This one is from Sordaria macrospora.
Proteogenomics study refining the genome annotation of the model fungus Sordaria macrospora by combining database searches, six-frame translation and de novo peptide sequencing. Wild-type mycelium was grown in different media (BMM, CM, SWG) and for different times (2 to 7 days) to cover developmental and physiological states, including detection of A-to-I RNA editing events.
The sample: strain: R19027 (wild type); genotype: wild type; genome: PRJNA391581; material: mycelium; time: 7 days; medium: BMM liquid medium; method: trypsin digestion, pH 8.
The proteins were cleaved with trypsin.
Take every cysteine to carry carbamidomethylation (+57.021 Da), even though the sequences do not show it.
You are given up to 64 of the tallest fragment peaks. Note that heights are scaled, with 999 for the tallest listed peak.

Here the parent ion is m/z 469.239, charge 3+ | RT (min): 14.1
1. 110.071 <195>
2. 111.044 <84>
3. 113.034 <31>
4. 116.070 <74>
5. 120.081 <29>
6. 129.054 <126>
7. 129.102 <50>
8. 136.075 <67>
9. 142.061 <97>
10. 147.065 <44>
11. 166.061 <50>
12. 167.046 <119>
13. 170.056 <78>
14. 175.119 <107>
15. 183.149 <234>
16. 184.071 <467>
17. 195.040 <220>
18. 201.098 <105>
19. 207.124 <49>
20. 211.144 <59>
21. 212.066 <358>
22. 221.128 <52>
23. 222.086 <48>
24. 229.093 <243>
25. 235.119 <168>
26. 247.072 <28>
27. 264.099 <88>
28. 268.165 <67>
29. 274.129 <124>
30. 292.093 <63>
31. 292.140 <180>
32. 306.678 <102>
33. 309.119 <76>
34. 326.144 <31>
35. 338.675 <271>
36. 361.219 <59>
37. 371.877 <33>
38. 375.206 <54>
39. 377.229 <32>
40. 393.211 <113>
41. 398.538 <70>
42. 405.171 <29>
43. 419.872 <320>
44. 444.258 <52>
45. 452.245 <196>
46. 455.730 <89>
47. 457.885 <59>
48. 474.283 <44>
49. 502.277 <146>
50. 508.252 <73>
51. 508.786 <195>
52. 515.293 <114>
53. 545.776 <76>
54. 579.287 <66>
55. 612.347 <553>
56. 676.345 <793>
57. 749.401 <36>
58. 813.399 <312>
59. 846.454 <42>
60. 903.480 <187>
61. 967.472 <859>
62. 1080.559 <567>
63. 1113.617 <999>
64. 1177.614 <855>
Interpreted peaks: 1113.62 (y11-CH4SO) | 967.47 (y9) | 1177.61 (y11) | 676.35 (y6) | 1080.56 (y10) | 612.35 (y6-CH4SO) | 212.07 (b2-NH3) | 813.40 (y7) | 338.68 (y6++) | 229.09 (b2) | 183.15 (int(PL-CO)) | 110.07 (immonium H) | 903.48 (y9-CH4SO) | 292.14 (int(GPH)) | 235.12 (int(PH)) | 502.28 (int(PLGPH)) | 515.29 (y5-CH4SO) | 393.21 (y11+++) | 175.12 (y1) | 201.10 (a2) | 306.68 (y6-CH4SO++) | 455.73 (y8++) | 309.12 (b3-NH3) | 508.25 (y4) | 268.17 (int(PLG)) | 579.29 (y5) | 361.22 (y3) | 211.14 (int(PL)) | 444.26 (y4-CH4SO) | 207.12 (int(PH-CO)) | 846.45 (y8-CH4SO) | 749.40 (y7-CH4SO) | 326.14 (b3)
Candidates, best first:
  NNPLGPHPAM[Oxidation]VSR - 99%
Modified residues: oxidation on M10
Calculated mass: 1404.6932 Da
Share of listed intensity explained: 73%
Cleavages seen: 10 of 12
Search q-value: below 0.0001
Precursor neutral mass: 1404.695 Da
Stretches of unproven order: V11-S12